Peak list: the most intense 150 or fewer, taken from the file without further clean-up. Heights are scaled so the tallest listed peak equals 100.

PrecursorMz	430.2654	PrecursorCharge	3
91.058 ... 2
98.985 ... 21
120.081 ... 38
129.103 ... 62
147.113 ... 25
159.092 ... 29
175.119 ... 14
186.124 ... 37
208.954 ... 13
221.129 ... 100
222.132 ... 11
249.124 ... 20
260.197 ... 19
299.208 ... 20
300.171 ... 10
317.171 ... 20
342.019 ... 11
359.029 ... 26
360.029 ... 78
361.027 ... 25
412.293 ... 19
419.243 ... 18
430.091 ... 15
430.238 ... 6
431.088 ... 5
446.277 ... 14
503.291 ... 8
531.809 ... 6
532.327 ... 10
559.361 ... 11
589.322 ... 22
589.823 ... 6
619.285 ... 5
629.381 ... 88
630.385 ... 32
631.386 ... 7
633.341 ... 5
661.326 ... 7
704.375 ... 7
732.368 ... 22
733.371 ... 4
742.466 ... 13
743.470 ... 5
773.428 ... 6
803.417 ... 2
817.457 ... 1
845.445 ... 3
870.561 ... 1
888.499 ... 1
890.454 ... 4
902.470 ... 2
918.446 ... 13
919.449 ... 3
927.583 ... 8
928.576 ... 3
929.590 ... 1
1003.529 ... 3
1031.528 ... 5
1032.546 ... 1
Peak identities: 175.119: y1 | 419.243: y3 | 532.327: y4 | 629.381: y5 | 742.466: y6 | 927.583: y8 | 249.124: b2 | 221.129: a2 | 299.208: int(IGK) | 412.293: int(IGKI) | 120.081: immonium F | 222.132: a2 M+1 | 630.385: y5 M+1 | 631.386: y5 M+2 | 743.470: y6 M+1
Best match: TFIGKIPIMLR, 99%
Bonds covered: 7 of 10; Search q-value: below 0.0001; Protein: DNA-directed RNA polymerase II subunit RPB2 (Polr2b, Q8CFI7); Observed mass: 1287.774 Da
Apparently also in the isolation window: IDREFALWLK, 3+, precursor 430.91. Ions: 147.113: y1 | 260.197: y2 | 446.277: y3 | 559.361: y4 | 732.368: b6 | 1031.528: b8

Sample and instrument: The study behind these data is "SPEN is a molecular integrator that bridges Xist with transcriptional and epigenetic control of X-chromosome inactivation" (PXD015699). Sample from Mus musculus. Recorded for this sample: material: nuclear extract; extract: GFP-trap immunoprecipitate. The digest was prepared with trypsin. Note that the data were acquired on Q Exactive HF-X with HCD fragmentation.